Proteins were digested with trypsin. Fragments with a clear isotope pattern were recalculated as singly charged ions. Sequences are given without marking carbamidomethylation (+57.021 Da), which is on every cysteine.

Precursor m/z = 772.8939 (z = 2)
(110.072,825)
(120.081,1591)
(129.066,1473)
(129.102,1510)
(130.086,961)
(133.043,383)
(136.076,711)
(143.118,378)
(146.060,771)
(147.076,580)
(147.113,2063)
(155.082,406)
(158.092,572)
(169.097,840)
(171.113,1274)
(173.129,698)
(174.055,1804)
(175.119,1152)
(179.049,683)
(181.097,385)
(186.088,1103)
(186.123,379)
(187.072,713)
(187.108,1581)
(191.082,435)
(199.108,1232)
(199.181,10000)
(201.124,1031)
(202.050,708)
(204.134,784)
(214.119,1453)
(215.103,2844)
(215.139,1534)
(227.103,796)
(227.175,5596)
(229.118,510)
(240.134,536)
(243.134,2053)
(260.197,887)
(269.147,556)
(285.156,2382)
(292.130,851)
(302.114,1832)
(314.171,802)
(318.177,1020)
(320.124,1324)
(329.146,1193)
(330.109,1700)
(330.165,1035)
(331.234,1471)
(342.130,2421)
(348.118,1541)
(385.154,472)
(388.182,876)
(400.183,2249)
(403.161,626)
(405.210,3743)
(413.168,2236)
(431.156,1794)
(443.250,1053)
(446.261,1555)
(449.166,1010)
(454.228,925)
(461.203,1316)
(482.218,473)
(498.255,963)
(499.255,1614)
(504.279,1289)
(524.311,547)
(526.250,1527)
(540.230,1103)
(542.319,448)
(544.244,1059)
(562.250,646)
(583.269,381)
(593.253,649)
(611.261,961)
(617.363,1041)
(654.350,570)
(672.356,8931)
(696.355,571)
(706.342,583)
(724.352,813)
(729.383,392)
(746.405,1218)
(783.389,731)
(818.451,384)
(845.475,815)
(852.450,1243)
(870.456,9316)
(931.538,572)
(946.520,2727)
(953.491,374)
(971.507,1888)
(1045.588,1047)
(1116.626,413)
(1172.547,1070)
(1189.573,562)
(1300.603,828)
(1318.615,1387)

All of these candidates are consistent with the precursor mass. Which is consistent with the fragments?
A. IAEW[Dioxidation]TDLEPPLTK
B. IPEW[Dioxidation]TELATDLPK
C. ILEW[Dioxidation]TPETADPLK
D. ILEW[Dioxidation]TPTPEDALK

ILEW[Dioxidation]TPTPEDALK, labeled D. Matching the b and y ions to the spectrum gives 2 for A, 1 for B, 7 for C and 10 for D.

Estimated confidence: 0.90
Interpreted peaks:
| m/z | ion |
|---|---|
| 129.10 | y1-H2O |
| 130.09 | y1-NH3 |
| 147.11 | y1 |
| 199.18 | a2 |
| 227.18 | b2 |
| 260.20 | y2 |
| 331.23 | y3 |
| 342.13 | PED internal |
| 413.17 | PEDA internal |
| 431.16 | EW[Dioxidation]T-H2O internal |
| 446.26 | y4 |
| 449.17 | EW[Dioxidation]T internal |
| 461.20 | LEW[Dioxidation] internal |
| 526.25 | PEDAL internal |
| 540.23 | PTPED internal |
| 562.25 | LEW[Dioxidation]T internal |
| 654.35 | y6-H2O |
| 672.36 | y6 |
| 852.45 | y8-H2O |
| 870.46 | y8 |
| 953.49 | y9-H2O |
| 971.51 | y9 |
| 1172.55 | y10-NH3 |
| 1189.57 | y10 |
| 1300.60 | y11-H2O |
| 1318.62 | y11 |